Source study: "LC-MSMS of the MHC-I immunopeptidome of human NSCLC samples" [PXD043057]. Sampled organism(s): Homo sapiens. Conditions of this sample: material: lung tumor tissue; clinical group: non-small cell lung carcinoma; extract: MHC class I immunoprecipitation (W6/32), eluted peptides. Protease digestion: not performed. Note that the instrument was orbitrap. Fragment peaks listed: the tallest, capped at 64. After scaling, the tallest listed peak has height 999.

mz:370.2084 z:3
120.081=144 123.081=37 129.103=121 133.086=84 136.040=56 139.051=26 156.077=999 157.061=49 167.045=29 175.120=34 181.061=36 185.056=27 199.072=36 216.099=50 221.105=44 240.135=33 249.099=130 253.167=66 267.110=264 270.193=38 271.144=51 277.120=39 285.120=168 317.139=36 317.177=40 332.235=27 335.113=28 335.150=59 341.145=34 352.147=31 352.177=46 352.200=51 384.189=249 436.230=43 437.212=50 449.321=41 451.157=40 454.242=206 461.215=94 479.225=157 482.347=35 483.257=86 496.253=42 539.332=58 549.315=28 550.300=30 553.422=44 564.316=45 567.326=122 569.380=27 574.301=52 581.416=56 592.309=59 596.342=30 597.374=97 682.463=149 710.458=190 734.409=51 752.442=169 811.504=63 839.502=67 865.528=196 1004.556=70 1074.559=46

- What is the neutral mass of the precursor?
  Mass (neutral) 1107.603 Da, computed as (m/z − 1.00728) × 3.

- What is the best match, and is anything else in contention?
  #1 NELRIVVEH - high, 99%

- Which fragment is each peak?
  156.077 y1, 267.110 y2-H2O, 384.189 y3, 865.528 y7, 752.442 y6, 285.120 y2, 483.257 y4, 216.099 a2, 496.253 b4-NH3, 270.193 internal-LR, 482.347 internal-LRIV, 596.342 y5

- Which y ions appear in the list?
  y1, y2, y3, y4, y5, y6 and y7.